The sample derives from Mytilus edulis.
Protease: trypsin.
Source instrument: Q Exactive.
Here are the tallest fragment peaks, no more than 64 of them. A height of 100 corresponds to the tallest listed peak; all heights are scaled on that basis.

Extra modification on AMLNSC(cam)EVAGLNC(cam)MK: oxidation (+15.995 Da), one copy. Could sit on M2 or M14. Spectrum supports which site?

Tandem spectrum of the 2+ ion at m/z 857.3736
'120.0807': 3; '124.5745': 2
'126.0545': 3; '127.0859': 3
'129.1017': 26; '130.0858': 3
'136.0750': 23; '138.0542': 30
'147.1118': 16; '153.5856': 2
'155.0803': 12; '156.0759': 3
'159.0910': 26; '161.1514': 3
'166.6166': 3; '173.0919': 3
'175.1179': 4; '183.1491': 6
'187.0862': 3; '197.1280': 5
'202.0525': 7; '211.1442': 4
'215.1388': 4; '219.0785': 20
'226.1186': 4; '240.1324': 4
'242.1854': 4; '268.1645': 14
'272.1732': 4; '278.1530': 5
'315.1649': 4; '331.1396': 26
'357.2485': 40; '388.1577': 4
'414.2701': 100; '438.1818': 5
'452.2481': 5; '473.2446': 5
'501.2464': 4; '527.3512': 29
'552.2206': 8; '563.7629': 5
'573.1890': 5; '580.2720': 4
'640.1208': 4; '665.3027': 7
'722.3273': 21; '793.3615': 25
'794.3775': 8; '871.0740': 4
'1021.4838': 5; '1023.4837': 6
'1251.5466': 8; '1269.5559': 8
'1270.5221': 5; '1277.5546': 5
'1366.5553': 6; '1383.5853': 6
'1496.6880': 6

Result: site M2, AM(ox)LNSC(cam)EVAGLNC(cam)MK. Ion evidence (b2 at 219.0785, y6 at 722.3273 and y7 at 793.3615) fits M2, not M14.

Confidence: near certain
Fragment annotation:
- 129.1017: y1-H2O
- 130.0858: y1-NH3
- 147.1118: y1
- 155.0803: b2-CH4SO
- 219.0785: b2
- 268.1645: b3-CH4SO
- 278.1530: y2
- 438.1818: y3
- 552.2206: y4
- 665.3027: y5
- 722.3273: y6
- 793.3615: y7
- 1021.4838: y9